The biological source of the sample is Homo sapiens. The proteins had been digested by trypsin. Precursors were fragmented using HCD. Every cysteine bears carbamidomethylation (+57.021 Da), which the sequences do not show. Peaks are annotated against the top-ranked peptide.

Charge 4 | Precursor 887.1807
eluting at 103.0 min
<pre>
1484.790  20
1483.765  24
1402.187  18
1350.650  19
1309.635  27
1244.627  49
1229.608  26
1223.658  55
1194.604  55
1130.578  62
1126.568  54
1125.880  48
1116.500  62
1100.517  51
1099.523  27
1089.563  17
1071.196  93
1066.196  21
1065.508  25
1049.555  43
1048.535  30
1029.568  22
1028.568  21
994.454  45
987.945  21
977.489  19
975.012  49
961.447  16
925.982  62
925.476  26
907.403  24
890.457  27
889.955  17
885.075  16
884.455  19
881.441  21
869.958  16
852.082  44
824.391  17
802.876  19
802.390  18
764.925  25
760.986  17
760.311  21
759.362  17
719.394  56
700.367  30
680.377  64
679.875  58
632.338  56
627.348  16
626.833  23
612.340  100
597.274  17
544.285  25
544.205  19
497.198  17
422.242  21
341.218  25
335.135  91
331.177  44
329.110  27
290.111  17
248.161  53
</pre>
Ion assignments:
y_2: 248.161
b_2: 335.135
internal GVAL: 341.218
y_13²⁺: 612.340
y_7: 719.394
y_18-NH3²⁺: 881.441
y_18²⁺: 889.955
y_18²⁺+i: 890.457
y_19²⁺: 925.476
y_20²⁺: 975.012
y_11: 1029.568
y_21²⁺: 1048.535
y_31³⁺: 1071.196
y_23²⁺: 1194.604
y_13: 1223.658
y_15: 1483.765
Match: [+43.0058]-QYPANQGQEVEYFVAGTHPYPPGPGVALTADTK
Certainty: strong, 90%
Molecular formula: C160H233N41O51
Calculated monoisotopic mass: 3544.6899 Da
Intensity explained: 34%
Bonds covered: 11 of 32
Taxon: Homo sapiens
Residues the ladder does not order: Q1-Y2, P3-V10, E11-Y12, G16-H18, P19-Y20, G23-V26, A27-D31, T32-K33